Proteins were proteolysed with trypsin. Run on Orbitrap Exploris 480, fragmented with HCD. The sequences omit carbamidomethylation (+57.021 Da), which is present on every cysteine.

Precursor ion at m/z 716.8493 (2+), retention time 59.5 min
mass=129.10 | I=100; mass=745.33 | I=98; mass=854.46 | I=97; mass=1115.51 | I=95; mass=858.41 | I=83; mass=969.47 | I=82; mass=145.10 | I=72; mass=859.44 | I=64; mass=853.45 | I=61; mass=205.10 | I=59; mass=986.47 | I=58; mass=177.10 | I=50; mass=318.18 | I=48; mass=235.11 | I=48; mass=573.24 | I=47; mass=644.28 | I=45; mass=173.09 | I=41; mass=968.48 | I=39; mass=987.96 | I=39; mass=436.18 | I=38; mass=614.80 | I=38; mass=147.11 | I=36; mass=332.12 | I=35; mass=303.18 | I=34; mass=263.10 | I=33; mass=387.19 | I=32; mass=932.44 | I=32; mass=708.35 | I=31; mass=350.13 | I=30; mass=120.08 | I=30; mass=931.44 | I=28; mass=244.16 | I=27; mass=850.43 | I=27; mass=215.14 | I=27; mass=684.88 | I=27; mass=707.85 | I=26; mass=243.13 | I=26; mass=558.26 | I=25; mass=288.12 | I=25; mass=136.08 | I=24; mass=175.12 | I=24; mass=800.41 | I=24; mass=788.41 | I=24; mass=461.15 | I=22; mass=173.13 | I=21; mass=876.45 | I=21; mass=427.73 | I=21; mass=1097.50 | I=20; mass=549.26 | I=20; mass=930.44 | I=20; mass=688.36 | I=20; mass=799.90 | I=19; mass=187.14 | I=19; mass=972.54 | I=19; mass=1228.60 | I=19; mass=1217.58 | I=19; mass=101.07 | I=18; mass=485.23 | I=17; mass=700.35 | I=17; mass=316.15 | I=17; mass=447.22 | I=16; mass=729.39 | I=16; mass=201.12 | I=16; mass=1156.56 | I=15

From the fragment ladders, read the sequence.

The 2+ precursor at m/z 716.8493 corresponds to a neutral mass of 1431.684 Da.

The y series goes from the C-terminus, and its starting value is water plus a proton (19.018):
y1 147.11: +128.09 = K
y3 436.18: +289.07 = a gap consistent with C(+57.02) + E
y4 573.24: +137.06 = H
y5 644.28: +71.04 = A
y6 745.33: +101.05 = T
y7 858.41: +113.08 = L/I
y8 986.47: +128.06 = Q
y9 1115.51: +129.04 = E
y10 1228.60: +113.09 = L/I
From the end of the y ladder to the whole peptide (MH+): 204.09 = a gap consistent with F + G

Stepping through the b ions from the N-terminus, beginning from a proton (1.007):
b2 205.10: +204.09 = a gap consistent with F + G
b3 318.18: +113.08 = L/I
b4 447.22: +129.04 = E
b6 688.36: +241.14 = a gap consistent with L/I + Q

These singly charged ions give only part of the sequence: [204.09 Da]LEQLTAH[289.07 Da]K. Leu and Ile weigh the same, so both are written L.

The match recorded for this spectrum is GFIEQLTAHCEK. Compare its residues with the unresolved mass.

- GF: calculated 204.090, observed 204.09
- C(cam)E: calculated 289.073, observed 289.07
Its calculated mass is 1431.682 Da, and the precursor gives 1431.684.

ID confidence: 0.99
Fragment matches: 101.07 -> imm Q; 120.08 -> imm F; 129.10 -> y(1)-18; 145.10 -> int TA-28; 147.11 -> y(1); 173.09 -> int TA; 177.10 -> a(2); 187.14 -> int LT-28; 205.10 -> b(2); 215.14 -> int LT; 243.13 -> int IE; 318.18 -> b(3); 436.18 -> y(3); 447.22 -> b(4); 485.23 -> y(8)-17^2+; 549.26 -> y(9)-18^2+; 558.26 -> y(9)^2+; 573.24 -> y(4); 614.80 -> y(10)^2+; 644.28 -> y(5); 688.36 -> b(6); 707.85 -> p-18^2+; 708.35 -> p-18^2+ iso1; 745.33 -> y(6); 858.41 -> y(7); 986.47 -> y(8); 1097.50 -> y(9)-18; 1115.51 -> y(9); 1228.60 -> y(10)